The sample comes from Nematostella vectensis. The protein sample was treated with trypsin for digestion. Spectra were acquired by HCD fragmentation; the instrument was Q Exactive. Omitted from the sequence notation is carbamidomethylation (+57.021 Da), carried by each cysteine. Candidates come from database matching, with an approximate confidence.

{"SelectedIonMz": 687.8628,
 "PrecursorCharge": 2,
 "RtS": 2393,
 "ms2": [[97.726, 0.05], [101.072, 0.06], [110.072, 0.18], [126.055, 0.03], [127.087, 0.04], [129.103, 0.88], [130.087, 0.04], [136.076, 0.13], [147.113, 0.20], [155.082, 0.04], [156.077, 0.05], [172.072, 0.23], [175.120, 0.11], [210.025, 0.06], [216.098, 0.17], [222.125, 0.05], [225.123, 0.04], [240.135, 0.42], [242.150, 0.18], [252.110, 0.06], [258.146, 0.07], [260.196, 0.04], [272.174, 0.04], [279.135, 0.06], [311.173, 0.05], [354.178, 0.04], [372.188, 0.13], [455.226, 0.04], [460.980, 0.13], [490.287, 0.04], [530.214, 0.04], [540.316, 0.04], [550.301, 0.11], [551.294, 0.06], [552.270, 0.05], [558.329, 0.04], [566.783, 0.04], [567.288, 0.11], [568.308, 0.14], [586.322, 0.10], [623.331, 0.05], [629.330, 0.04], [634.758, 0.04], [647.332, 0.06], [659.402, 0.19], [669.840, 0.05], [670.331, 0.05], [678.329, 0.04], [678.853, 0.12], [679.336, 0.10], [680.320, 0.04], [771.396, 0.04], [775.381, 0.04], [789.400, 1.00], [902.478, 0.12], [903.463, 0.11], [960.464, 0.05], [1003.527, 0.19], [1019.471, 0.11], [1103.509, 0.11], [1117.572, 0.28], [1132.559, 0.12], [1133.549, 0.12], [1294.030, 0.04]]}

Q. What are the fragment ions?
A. 147.113 [y1 +K], 260.196 [y2 +I], 490.287 [y4 +ET], 789.400 [y7 +PSD], 902.478 [y8 +L], 1003.527 [y9 +T], 1117.572 [y10 +N], 623.331 [y11²⁺ +K], 258.146 [b2 +EK], 372.188 [b3 +N], 586.322 [b5 +TL], 129.103 [y1-H2O], 130.087 [y1-NH3], 771.396 [y7-H2O], 240.135 [b2-H2O], 354.178 [b3-H2O], 455.226 [b4-H2O], 568.308 [b5-H2O], 558.329 [a5], 678.853 [precursor-H2O²⁺], 679.336 [precursor-NH3²⁺], 216.098 [int(NT)]

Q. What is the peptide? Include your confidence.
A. EKNTLPSDETIK
Posterior probability: 99%
Close rivals: none

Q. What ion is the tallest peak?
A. m/z: 789.400 | Ion: y7 | Description: the last 7 residues (PSDETIK), charge 1+

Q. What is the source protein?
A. Thypedin (NEMVEDRAFT_v1g238389, A7RHW3), residues 27 to 38.